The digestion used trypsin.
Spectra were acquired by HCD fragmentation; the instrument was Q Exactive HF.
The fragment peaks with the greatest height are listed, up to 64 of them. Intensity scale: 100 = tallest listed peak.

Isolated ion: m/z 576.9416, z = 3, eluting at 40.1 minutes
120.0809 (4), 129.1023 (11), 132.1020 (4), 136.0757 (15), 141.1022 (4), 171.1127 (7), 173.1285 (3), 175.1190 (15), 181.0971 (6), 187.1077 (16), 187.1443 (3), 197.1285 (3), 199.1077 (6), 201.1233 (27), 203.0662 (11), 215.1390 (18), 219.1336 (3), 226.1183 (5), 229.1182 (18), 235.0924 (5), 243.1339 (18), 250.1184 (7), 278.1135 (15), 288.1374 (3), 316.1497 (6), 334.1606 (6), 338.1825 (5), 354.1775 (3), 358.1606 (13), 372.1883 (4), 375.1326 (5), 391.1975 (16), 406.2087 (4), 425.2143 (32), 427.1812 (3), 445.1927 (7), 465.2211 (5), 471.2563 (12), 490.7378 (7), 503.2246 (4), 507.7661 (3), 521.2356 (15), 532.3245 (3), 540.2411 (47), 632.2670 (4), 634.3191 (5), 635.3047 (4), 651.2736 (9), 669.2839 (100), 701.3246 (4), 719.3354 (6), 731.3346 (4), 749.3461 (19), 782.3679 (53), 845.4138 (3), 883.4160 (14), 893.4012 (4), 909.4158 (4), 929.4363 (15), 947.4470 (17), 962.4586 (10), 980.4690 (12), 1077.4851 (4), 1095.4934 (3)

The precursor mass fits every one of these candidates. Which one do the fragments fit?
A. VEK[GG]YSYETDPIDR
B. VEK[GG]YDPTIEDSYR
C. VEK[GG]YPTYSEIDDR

B: VEK[GG]YDPTIEDSYR. Looking at matched b and y ions, we get 6 for A, 15 for B and 5 for C.

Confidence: very strong
Ions assigned: 136.0757 = immonium Y | 171.1127 = int(PT-CO) | 175.1190 = y1+ | 181.0971 = int(PT-H2O) | 187.1443 = int(TI-CO) | 197.1285 = int(TI-H2O) | 199.1077 = int(PT) | 201.1233 = a2+ | 203.0662 = int(DS) | 215.1390 = int(TI) | 229.1182 = b2+ | 243.1339 = int(IE) | 338.1825 = y2+ | 354.1775 = int(EK[GG]-H2O) | 358.1606 = int(IED) | 372.1883 = int(EK[GG]) | 406.2087 = int(K[GG]Y) | 425.2143 = y3+ | 445.1927 = int(IEDS) | 465.2211 = b7-H2O++ | 471.2563 = b3+ | 490.7378 = y8++ | 521.2356 = int(K[GG]YD) | 540.2411 = y4+ | 634.3191 = b4+ | 651.2736 = y5-H2O+ | 669.2839 = y5+ | 731.3346 = b5-H2O+ | 749.3461 = b5+ | 782.3679 = y6+ | 883.4160 = y7+ | 929.4363 = b7-H2O+ | 947.4470 = b7+ | 962.4586 = y8-H2O+ | 980.4690 = y8+ | 1077.4851 = y9-H2O+ | 1095.4934 = y9+